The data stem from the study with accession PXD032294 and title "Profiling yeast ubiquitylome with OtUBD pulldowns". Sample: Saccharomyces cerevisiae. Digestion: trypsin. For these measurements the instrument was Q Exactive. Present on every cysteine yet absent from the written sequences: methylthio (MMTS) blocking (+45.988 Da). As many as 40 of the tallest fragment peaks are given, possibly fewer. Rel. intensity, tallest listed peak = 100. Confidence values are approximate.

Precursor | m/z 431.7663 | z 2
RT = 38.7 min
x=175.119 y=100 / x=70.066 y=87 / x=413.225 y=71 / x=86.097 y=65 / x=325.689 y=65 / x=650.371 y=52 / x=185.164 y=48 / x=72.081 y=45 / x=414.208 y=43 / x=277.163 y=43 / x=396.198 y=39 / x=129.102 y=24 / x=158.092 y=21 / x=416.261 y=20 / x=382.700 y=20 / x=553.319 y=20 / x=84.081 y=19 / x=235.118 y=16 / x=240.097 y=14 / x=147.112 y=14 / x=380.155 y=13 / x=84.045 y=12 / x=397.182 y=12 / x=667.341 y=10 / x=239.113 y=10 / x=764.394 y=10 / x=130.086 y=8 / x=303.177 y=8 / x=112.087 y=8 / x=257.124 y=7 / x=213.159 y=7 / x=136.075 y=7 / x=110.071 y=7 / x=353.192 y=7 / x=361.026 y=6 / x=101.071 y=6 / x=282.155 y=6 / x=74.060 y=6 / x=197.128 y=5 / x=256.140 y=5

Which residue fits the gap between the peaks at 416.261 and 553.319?
The step is 137.058; histidine (H) has residue mass 137.059 and matches it.

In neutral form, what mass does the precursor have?
M = (m/z − 1.00728) × 2 = 861.518 Da.

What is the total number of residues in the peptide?
7 amino acid residues.

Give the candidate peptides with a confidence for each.
* LVPHQLR	90%

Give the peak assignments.
P immonium at 70.066; V immonium at 72.081; Q-NH3 immonium at 84.045; L/I immonium at 86.097; Q immonium at 101.071; H immonium at 110.071; R-NH3 immonium at 112.087; y(1)-NH3 at 158.092; y(1) at 175.119; a(2) at 185.164; VP internal at 197.128; b(2) at 213.159; PH internal at 235.118; y(4)++ at 277.163; y(5)++ at 325.689; y(3) at 416.261; y(4) at 553.319; y(5) at 650.371